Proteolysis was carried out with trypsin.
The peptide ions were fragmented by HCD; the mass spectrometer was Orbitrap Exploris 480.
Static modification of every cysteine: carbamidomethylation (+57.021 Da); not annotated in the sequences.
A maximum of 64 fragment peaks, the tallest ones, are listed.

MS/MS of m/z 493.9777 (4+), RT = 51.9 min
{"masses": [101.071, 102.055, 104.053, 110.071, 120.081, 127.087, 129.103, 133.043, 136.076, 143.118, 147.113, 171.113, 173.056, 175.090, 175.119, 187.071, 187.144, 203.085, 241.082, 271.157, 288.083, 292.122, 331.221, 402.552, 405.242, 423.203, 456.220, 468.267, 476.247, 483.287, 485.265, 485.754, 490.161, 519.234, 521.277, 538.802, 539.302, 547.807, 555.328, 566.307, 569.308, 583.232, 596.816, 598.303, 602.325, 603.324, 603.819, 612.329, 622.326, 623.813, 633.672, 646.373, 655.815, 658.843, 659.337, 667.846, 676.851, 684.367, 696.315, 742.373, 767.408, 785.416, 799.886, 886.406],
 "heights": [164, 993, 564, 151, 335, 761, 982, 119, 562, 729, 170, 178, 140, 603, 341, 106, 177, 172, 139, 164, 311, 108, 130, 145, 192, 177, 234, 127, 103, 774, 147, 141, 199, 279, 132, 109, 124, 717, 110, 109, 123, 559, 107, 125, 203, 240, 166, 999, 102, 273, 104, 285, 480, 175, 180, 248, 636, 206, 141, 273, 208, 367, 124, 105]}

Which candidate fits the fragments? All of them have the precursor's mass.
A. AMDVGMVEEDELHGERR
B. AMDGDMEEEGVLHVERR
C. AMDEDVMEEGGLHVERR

Answer: B
The number of matched b and y ions is 3 for A, 11 for B and 4 for C.

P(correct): 0.99
Peak identities:
- imm E, 102.055
- imm M, 104.053
- imm H, 110.071
- a2, 175.090
- y1, 175.119
- b2, 203.085
- int(DGD), 288.083
- y2, 331.221
- y6^2, 405.242
- y8^2, 483.287
- b5, 490.161
- y9-H2O^2, 538.802
- y9-H2O^2 M+1, 539.302
- y9^2, 547.807
- y10-H2O^2, 603.324
- y10-NH3^2, 603.819
- y10^2, 612.329
- y11-H2O^2, 667.846
- y11^2, 676.851
- y12^2, 742.373
- y13^2, 799.886